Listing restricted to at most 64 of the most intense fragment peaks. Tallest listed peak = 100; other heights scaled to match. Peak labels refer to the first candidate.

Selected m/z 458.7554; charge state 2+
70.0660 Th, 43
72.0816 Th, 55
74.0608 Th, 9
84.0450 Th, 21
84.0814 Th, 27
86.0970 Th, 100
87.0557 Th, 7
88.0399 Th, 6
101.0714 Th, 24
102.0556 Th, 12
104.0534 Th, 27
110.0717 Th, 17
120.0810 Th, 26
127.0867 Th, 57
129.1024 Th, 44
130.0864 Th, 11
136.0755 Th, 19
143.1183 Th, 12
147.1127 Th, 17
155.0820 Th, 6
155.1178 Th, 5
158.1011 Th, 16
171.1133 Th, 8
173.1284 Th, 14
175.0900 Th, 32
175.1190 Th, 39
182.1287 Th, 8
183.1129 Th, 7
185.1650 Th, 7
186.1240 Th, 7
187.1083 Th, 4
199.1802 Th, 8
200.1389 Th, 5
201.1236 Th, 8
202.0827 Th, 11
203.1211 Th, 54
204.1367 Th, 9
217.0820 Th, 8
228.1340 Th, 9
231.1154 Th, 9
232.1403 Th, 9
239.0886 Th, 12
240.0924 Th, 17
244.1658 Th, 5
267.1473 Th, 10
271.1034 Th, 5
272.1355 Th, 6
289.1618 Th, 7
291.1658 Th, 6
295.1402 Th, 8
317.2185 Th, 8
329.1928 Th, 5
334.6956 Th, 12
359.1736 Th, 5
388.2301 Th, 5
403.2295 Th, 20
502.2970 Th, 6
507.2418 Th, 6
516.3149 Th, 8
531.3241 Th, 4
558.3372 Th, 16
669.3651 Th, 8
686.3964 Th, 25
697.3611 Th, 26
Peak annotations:
175.1190	y1 +R
289.1618	y2 +N
388.2301	y3 +V
558.3372	y5 +VA
686.3964	y6 +Q
231.1154	b2 +MV
359.1736	b3 +Q
272.1355	y2-NH3
669.3651	y6-NH3
203.1211	a2
72.0816	V immonium
84.0450	Q-NH3 immonium
87.0557	N immonium
101.0714	Q immonium
104.0534	M immonium
Proposed peptides:
- MVQVAVNR (secure, 98%)
Formula: C38H69N13O11S
Error: +0.2 ppm
Share of listed intensity explained: 29%
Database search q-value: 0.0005
Measured neutral mass: 915.496 Da
Residues the ladder does not order: M1-V2, V4-A5

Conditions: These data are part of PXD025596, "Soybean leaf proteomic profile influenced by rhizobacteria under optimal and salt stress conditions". The sample material stems from Glycine max. Soybean seeds were inoculated with the rhizobacteria Rhizobium sp. SL42, Hydrogenophaga sp. SL48, or both, with or without Bradyrhizobium japonicum, and grown under optimal or 150 mM NaCl conditions. Leaf proteomes were compared between inoculated and control plants to study growth promotion and salt stress responses. Recorded for this sample: material: leaf; setting: growth chamber, vermiculite; time: 28 days after planting. The proteins underwent trypsin digestion. Tandem mass spectra were obtained on Q Exactive HF.